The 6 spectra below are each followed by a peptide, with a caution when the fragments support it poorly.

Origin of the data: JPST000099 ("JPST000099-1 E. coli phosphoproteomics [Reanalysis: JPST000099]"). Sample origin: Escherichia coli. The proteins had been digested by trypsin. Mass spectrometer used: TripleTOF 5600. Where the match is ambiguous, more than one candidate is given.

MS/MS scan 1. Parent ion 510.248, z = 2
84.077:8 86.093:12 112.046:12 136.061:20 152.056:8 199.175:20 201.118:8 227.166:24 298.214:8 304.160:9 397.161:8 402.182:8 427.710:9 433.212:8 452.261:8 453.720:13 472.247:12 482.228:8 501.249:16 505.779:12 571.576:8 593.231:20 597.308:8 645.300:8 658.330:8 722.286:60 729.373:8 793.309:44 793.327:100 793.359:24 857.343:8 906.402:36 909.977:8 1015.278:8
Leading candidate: LLAEC(+57.02)EER (confident)
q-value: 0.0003
Annotated peaks: b3 (298.214); y2 (304.160); y6^2 (397.161); y3 (433.212); parent-H2O^2 (501.249); y4 (593.231); y5 (722.286); y6 (793.309); y7 (906.402)

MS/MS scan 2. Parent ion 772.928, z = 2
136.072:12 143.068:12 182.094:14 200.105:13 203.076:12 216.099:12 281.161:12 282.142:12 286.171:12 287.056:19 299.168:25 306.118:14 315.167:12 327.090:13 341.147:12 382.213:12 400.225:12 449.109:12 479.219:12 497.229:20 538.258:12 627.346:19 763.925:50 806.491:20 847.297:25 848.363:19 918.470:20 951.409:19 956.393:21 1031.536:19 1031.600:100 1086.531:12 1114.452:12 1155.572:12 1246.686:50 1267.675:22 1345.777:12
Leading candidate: QAVTNPQNTLFAIK (fairly confident)
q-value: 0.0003
Annotated peaks: b2-H2O (182.094); b2 (200.105); int TN (216.099); b3-H2O (281.161); b3-NH3 (282.142); b3 (299.168); int VTN (315.167); b4-H2O (382.213); b4 (400.225); b5-NH3 (497.229); parent-H2O^2 (763.925); y7 (806.491); y9 (1031.600); y11 (1246.686); b12-H2O (1267.675); y12 (1345.777)

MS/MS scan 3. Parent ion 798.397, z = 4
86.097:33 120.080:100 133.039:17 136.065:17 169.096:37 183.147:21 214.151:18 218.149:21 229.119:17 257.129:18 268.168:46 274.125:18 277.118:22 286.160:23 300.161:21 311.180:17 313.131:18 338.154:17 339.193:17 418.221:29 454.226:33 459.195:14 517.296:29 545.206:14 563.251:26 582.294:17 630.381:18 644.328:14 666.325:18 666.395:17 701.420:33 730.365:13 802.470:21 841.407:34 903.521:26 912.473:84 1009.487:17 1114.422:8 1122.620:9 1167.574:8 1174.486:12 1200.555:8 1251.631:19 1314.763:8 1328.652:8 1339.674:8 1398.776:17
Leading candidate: LDGASLHFAPLEFPAVADFEC(+57.02)TTALVEAAK (fairly confident)
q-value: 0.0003
Annotated peaks: imm(L/I) (86.097); imm(F) (120.080); int AP (169.096); y2 (218.149); b2 (229.119); int PAV (268.168); int EF (277.118); y5 (517.296); y6 (630.381); y7 (701.420); y8 (802.470); b8 (841.407); y9 (903.521); b9 (912.473); b12 (1251.631); b25-H2O^2 (1328.652); y12 (1339.674)

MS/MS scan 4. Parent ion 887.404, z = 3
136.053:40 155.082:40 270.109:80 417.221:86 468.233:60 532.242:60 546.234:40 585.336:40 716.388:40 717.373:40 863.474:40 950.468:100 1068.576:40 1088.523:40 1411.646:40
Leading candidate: VAESVVSVDSDVEC(+57.02)SM(+15.99)SFAIDNQR (tentative)
Annotated peaks: y3 (417.221); y4 (532.242); b6 (585.336); y8 (950.468); b11 (1088.523)

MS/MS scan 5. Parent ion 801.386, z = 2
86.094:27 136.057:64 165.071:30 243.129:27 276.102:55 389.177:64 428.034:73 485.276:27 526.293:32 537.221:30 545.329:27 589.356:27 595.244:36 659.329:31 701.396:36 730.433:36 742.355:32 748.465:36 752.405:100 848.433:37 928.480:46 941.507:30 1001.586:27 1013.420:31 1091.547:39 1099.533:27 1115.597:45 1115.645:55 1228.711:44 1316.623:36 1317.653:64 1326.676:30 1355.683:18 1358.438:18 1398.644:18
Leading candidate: M(+15.99)QLNS(+79.97)TEISELIK (tentative); M(+15.99)QLNST(+79.97)EISELIK (doubtful)
Annotated peaks, assuming the first: imm(L/I) (86.094); b2 (276.102); y5 (589.356); b8 (1013.420); y9 (1099.533); y10-H3PO4 (1115.597); y11 (1326.676)

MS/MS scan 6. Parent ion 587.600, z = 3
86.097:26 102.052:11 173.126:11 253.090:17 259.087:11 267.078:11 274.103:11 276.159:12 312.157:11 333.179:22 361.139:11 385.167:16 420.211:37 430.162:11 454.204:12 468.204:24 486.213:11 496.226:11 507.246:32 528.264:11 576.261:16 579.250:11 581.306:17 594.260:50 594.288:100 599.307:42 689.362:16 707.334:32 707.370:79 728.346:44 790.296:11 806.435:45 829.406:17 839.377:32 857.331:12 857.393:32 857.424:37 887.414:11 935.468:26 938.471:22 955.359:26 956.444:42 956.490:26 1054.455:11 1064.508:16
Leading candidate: S(+79.97)LSDTLEEVLSSSGEK (leaning); SLS(+79.97)DTLEEVLSSSGEK (doubtful)
Annotated peaks, assuming the first: imm(L/I) (86.097); y2 (276.159); y3 (333.179); int SSGE (361.139); b4-H3PO4 (385.167); y4 (420.211); b5-H3PO4 (486.213); y5 (507.246); y6-H2O (576.261); y6 (594.288); b6-H3PO4 (599.307); y7-H2O (689.362); y7 (707.370); b7-H3PO4 (728.346); y8 (806.435); b8-H3PO4 (857.393); y9 (935.468); b8 (955.359); b9-H3PO4 (956.444); b9 (1054.455); y10 (1064.508)